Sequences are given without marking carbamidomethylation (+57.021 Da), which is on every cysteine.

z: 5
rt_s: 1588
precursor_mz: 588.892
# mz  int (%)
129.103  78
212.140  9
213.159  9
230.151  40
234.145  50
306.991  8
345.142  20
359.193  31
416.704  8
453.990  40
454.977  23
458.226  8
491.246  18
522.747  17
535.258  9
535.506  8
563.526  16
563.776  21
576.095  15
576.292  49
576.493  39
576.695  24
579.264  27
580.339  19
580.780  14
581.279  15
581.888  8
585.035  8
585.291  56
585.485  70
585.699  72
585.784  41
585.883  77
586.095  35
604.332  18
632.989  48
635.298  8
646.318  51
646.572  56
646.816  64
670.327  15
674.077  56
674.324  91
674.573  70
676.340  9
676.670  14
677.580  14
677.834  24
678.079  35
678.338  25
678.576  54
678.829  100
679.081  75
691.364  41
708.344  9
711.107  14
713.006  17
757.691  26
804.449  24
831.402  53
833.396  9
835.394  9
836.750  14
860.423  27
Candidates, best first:
- TKEPSKEDEPQQKEM[Oxidation]PTHLSLGAESK (0.90)
Modified residues: oxidation on M15
Elemental formula: C123H202N34O47S
Monoisotopic mass: 2939.4182 Da
Backbone bonds with an ion: 11 of 25
From protein: IQ domain-containing protein F1 (IQCF1, Q8N6M8)
Location: 9-34
Taxon: Homo sapiens
Neutral mass: 2939.424 Da
Order not shown by the fragments: T1-K2, P4-D8, P10-Q11, Q12-K13, E14-H18, G22-E24, S25-K26
Matched peaks:
- 129.103: y1-H2O+
- 212.140: b2-H2O+
- 230.151: b2+
- 234.145: y2+
- 345.142: int. GAES
- 359.193: b3+
- 458.226: b8++
- 491.246: y5+
- 522.747: b9++
- 576.095: prec-CH4SO^5
- 576.292: prec-CH4SO^5 iso1
- 576.493: prec-CH4SO^5 iso2
- 576.695: prec-CH4SO^5 iso3
- 585.291: prec-H2O^5
- 585.485: prec-NH3^5
- 604.332: y6+
- 632.989: y17+++
- 635.298: b11++
- 691.364: y7+
- 708.344: y13++
- 713.006: b18+++
- 804.449: y8+

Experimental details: Taxonomy: Homo sapiens. The protein sample was treated with trypsin for digestion. Spectra were acquired by HCD fragmentation.